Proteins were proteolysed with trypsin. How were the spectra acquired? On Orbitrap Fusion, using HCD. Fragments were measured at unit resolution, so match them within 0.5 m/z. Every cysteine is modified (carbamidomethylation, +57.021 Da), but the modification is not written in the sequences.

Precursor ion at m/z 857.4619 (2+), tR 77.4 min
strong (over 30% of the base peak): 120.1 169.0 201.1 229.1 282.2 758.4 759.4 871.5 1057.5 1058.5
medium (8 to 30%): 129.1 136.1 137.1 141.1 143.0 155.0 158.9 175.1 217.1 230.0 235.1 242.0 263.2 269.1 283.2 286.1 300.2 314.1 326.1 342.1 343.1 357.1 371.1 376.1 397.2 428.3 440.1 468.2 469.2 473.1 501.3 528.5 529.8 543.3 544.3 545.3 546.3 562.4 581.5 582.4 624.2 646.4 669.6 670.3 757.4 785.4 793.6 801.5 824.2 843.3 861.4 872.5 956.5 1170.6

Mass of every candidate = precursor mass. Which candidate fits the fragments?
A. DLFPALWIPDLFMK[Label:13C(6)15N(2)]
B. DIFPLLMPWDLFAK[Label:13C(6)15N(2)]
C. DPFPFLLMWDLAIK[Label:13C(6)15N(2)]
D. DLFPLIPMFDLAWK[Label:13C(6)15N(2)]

A, DLFPALWIPDLFMK[Label:13C(6)15N(2)]. b and y ions that find a matching peak: 15 for A, 5 for B, 1 for C and 5 for D.

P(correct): 99%
Ions assigned:
| m/z | ion |
|---|---|
| 120.1 | imm F |
| 137.1 | y1-H2O |
| 155.0 | y1 |
| 158.9 | imm W |
| 201.1 | a2 |
| 229.1 | b2 |
| 269.1 | y2-NH3 |
| 286.1 | y2 |
| 376.1 | b3 |
| 473.1 | b4 |
| 544.3 | b5 |
| 546.3 | y4 |
| 758.4 | y6 |
| 759.4 | y6 M+1 |
| 843.3 | b7 |
| 871.5 | y7 |
| 872.5 | y7 M+1 |
| 956.5 | b8 |
| 1057.5 | y8 |
| 1058.5 | y8 M+1 |
| 1170.6 | y9 |